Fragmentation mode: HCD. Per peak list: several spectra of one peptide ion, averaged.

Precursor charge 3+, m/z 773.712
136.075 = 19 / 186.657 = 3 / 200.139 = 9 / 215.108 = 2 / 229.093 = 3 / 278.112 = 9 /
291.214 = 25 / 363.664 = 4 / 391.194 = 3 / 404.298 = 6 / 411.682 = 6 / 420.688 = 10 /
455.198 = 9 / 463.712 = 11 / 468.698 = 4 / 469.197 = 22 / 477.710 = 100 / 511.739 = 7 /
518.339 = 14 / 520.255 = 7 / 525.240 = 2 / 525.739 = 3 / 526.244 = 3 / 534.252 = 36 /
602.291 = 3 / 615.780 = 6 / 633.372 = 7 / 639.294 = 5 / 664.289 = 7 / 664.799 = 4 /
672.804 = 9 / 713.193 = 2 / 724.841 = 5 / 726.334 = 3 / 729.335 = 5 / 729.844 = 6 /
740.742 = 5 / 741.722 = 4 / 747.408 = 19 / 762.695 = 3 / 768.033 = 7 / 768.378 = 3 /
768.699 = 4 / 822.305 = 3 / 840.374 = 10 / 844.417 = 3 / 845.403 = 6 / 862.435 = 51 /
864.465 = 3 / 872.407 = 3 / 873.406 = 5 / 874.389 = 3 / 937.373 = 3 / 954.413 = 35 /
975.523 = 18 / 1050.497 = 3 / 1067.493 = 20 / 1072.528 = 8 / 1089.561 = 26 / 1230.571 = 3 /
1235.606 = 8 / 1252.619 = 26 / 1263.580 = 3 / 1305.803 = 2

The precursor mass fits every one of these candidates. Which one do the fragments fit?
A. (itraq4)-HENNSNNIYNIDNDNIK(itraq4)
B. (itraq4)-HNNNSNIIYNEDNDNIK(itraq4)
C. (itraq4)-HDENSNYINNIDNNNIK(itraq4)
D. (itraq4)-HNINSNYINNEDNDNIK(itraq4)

A

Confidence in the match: confident
Peak labels: immonium Y 136.08 | int(NN) 229.09 | int(YN) 278.11 | y(1) 291.21 | b(5)++ 363.66 | int(NIY) 391.19 | y(2) 404.30 | b(6)-H2O++ 411.68 | b(6)++ 420.69 | b(7)-H2O++ 468.70 | b(7)-NH3++ 469.20 | b(7)++ 477.71 | y(3) 518.34 | b(8)-NH3++ 525.74 | b(8)-NH3++ isotope 526.24 | b(8)++ 534.25 | b(9)++ 615.78 | y(4) 633.37 | b(4) 639.29 | b(10)-NH3++ 664.29 | b(10)-NH3++ isotope 664.80 | b(10)++ 672.80 | b(5) 726.33 | y(5) 747.41 | prec-NH3+++ 768.03 | prec-NH3+++ isotope 768.38 | prec-NH3+++ 2nd isotope 768.70 | b(6) 840.37 | y(6)-H2O 844.42 | y(6)-NH3 845.40 | y(6) 862.44 | b(7) 954.41 | y(7) 975.52 | b(8) 1067.49 | y(8)-NH3 1072.53 | y(8) 1089.56 | b(9) 1230.57 | y(9)-NH3 1235.61 | y(9) 1252.62